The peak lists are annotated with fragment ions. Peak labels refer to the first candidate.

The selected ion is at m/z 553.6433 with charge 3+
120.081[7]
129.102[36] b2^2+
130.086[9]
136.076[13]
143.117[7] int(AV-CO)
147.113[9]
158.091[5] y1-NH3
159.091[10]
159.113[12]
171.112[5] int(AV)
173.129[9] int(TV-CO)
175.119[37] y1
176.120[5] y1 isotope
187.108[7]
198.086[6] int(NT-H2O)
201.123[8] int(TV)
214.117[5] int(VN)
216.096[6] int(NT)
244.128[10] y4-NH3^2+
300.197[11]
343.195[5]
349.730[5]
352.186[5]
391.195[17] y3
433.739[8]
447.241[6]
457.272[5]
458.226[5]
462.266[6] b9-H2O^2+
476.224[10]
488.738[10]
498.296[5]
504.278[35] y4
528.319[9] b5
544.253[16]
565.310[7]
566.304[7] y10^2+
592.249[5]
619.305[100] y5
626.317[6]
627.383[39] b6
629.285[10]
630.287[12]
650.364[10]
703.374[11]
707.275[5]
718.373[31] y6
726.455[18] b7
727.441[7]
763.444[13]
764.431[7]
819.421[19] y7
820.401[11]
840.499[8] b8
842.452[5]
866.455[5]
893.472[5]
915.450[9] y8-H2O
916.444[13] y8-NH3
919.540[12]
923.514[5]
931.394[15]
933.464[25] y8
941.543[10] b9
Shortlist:
* KKAEAVVNTVDISER, probability 99%
Mods: none
Error: +4.9 ppm
Share of listed intensity explained: 61%
Cleavages seen: 10 of 14
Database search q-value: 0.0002
From protein: pre-rRNA 2'-O-ribose RNA methyltransferase FTSJ3 (FTSJ3, Q8IY81)
Measured neutral mass: 1657.908 Da
Order not shown by the fragments: A3-A5, S13-E14

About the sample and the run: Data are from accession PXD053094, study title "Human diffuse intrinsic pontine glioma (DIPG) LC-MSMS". The specimen is from Homo sapiens. Sample conditions: material: anti-Flag immunoprecipitate from whole-cell lysate; extract: Flag affinity pull-down, SDS-PAGE gel bands. The protease used was trypsin. Instrument = Q Exactive HF; fragmentation = HCD.